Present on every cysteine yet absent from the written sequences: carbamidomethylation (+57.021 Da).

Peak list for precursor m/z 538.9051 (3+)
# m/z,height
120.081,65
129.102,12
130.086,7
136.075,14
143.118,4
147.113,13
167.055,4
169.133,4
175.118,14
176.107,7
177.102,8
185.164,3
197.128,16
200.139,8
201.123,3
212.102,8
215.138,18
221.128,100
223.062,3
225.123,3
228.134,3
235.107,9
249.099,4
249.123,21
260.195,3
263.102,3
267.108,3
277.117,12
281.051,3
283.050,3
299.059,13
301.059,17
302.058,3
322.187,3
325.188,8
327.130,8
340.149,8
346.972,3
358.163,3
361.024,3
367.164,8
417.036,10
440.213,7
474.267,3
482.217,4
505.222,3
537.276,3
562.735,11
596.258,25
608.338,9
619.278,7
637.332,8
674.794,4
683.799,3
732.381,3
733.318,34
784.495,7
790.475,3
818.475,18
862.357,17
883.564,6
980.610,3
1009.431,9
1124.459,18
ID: TFEIDFEHNCFR
Reliability: 99%
Next best: n/a
Modifications: only the fixed ones | Molecular formula: C72H99N19O22S | Theoretical neutral mass: 1613.6933 Da | Mass error: +0.1 ppm | Backbone bonds with an ion: 10 of 11 | Neutral mass: 1613.693 Da | Order not shown by the fragments: T1-F2
Marked peaks:
175.118 y1 +R
322.187 y2 +F
482.217 y3 +C
596.258 y4 +N
733.318 y5 +H
367.164 y5 2+
862.357 y6 +E
1009.431 y7 +F
505.222 y7 2+
1124.459 y8 +D
562.735 y8 2+
619.278 y9 2+ +I
683.799 y10 2+ +E
249.123 b2 +TF
674.794 y10-H2O 2+
221.128 a2
235.107 internal DF-CO
249.099 internal EH-H2O
263.102 internal DF
267.108 internal EH
277.117 internal FE
340.149 internal EID-H2O
358.163 internal EID
120.081 imm(F)

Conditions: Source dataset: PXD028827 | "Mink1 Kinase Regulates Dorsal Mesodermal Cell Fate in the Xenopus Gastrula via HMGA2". The biological material was derived from Xenopus tropicalis. Conditions of this sample: material: whole embryo lysate, soluble fraction; genotype: wild type; treatment: uninjected control; time: stage 10. MS used: LTQ Orbitrap Elite.